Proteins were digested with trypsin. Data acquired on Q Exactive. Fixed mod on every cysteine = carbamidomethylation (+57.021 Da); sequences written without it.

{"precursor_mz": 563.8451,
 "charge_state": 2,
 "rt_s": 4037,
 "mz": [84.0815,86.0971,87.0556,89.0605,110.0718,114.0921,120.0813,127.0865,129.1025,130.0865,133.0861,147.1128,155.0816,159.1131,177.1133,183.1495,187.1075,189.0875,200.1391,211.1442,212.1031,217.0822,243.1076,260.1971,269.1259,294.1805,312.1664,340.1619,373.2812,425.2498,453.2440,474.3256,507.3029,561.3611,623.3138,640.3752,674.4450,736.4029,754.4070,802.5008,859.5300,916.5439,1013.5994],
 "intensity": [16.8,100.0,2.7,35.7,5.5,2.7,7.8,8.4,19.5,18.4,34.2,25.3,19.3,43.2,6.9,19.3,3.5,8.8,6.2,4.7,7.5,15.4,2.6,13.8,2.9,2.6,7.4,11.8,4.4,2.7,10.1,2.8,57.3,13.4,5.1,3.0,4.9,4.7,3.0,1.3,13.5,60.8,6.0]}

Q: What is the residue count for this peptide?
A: The peptide has 12 residues.

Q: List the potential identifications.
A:
- IPGGGAISTLLK (0.99)

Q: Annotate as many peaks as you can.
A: 147.1128 = y1, 260.1971 = y2, 373.2812 = y3, 474.3256 = y4, 561.3611 = y5, 674.4450 = y6, 802.5008 = y8, 859.5300 = y9, 916.5439 = y10, 1013.5994 = y11, 507.3029 = y11++, 211.1442 = b2, 453.2440 = b6, 754.4070 = b9, 129.1025 = y1-H2O, 130.0865 = y1-NH3, 736.4029 = b9-H2O, 183.1495 = a2, 425.2498 = a6, 127.0865 = PG-CO internal, 155.0816 = PG internal, 189.0875 = ST internal, 212.1031 = PGG internal, 243.1076 = GGGA internal, 269.1259 = PGGG internal, 340.1619 = PGGGA internal, 84.0815 = immonium K-NH3, 86.0971 = immonium L/I

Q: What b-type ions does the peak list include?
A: b2, b6 and b9.